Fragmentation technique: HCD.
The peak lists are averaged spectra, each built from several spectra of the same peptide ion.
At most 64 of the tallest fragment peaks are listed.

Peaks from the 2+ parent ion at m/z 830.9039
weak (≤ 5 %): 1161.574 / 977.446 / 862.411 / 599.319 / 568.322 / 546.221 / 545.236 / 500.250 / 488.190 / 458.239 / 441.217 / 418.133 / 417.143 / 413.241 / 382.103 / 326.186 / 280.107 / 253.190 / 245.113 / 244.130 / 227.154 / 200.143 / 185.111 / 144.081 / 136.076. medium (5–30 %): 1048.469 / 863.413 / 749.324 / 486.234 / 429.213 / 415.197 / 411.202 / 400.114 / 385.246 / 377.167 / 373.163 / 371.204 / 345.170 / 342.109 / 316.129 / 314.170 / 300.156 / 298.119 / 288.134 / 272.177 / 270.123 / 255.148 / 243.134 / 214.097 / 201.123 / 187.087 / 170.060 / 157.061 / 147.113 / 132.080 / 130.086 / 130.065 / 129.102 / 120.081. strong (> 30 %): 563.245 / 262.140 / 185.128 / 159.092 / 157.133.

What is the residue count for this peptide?
Residue count: 13.

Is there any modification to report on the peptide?
None.

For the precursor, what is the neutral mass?
1659.793 Da, where the mass equals 2 times (m/z − 1.00728).

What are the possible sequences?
{"ALEWLADIWWDDK": 0.99}

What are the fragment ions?
mz,ion
147.11,y1
262.14,y2
377.17,y3
563.25,y4
749.32,y5
862.41,y6
1048.47,y8
185.13,b2
314.17,b3
500.25,b4
129.10,y1-H2O
130.09,y1-NH3
244.13,y2-H2O
245.11,y2-NH3
545.24,y4-H2O
546.22,y4-NH3
157.13,a2
243.13,int(LE)
288.13,int(EW-CO)
298.12,int(EW-H2O)
300.16,int(LAD)
316.13,int(EW)
345.17,int(WW-CO)
371.20,int(WLA)
373.16,int(WW)
411.20,int(LEW-H2O)
413.24,int(LADI)
415.20,int(DIW)
417.14,int(WDD)
429.21,int(LEW)
486.23,int(WLAD)
488.19,int(WWD)
159.09,Imm-W